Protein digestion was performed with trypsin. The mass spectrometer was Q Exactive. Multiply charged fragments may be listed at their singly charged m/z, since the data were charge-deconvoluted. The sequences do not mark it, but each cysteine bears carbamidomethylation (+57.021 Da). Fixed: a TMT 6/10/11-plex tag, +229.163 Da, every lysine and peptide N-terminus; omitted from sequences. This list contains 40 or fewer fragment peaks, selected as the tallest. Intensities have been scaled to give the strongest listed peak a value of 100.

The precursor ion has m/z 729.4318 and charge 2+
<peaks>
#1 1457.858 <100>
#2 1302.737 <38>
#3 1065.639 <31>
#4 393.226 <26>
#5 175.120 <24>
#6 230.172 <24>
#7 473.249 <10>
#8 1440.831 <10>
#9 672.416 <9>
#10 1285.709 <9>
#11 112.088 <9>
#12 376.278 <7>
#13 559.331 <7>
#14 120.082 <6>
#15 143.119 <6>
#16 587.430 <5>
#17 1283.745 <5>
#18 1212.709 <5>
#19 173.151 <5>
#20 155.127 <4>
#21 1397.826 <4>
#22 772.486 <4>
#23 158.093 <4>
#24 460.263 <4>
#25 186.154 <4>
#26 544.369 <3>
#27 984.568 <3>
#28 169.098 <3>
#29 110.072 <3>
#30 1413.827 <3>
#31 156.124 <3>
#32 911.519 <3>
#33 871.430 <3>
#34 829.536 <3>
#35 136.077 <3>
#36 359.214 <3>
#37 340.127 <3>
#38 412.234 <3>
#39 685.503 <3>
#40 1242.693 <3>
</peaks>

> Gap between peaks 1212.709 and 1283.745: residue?
Gap of 71.036 observed, consistent with residue mass 71.037 for alanine (A).

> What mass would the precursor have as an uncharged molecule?
The value is 1456.849 Da, the product of (m/z − 1.00728) and 2.

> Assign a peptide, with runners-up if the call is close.
KVTYDFAR
Conf.: 95%

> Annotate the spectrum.
y1 at 175.120, y3 at 393.226, y7 at 871.430, b1 at 587.430, b5 at 1065.639, b6 at 1212.709, b7 at 1283.745, y1-NH3 at 158.093, precursor at 1457.858, Imm-R-NH3 at 112.088, Imm-F at 120.082, Imm-Y at 136.077, intact tag at 230.172